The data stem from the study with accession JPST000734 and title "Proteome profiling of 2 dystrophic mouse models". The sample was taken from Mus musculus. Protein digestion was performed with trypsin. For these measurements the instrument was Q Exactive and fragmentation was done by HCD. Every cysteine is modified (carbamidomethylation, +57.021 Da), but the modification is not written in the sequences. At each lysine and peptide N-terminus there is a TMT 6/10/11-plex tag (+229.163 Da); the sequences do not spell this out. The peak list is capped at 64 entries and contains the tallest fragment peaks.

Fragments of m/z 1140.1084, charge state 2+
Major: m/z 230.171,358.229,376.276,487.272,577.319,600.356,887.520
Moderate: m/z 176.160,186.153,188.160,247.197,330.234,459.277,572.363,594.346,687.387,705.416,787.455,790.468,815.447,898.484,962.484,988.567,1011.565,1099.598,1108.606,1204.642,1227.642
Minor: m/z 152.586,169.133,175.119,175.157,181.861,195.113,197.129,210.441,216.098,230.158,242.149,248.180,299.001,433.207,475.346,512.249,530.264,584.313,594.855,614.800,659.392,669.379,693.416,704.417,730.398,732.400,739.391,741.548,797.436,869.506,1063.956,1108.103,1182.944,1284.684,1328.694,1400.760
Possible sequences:
  QELSQM(ox)LSETPPVW(diox)K, probability 90%
Mods: oxidation on M6 and dioxidation on W14
Elemental formula: C95[13C]8H165N21[15N]2O32S
Intensity explained: 86%
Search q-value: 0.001
From protein: Calcium uptake protein 3, mitochondrial (Micu3, Q9CTY5)
Location: 182-196
Organism: Mus musculus
Observed mass: 2278.202 Da
Peak annotations:
cleaved tag	230.17
b2	487.27
y5	887.52
b3	600.36
y2-17	577.32
b1	358.23
y1	376.28
b5	815.45
b6-64	898.48
y4	790.47
a2	459.28
b4	687.39
y6	988.57
a1	330.23
y2	594.35
b7-64	1011.57
b9-64	1227.64
a3	572.36
y7-18	1099.60
y8	1204.64
a5	787.46
b6	962.48
precursor-64^2+	1108.10
b10-64	1328.69
int PPVW(diox)	512.25
b5-18	797.44
int SQ	216.10
int PV-28	169.13
y3	693.42
int PV	197.13
y10-64	1400.76
a4	659.39
b4-18	669.38
int PP	195.11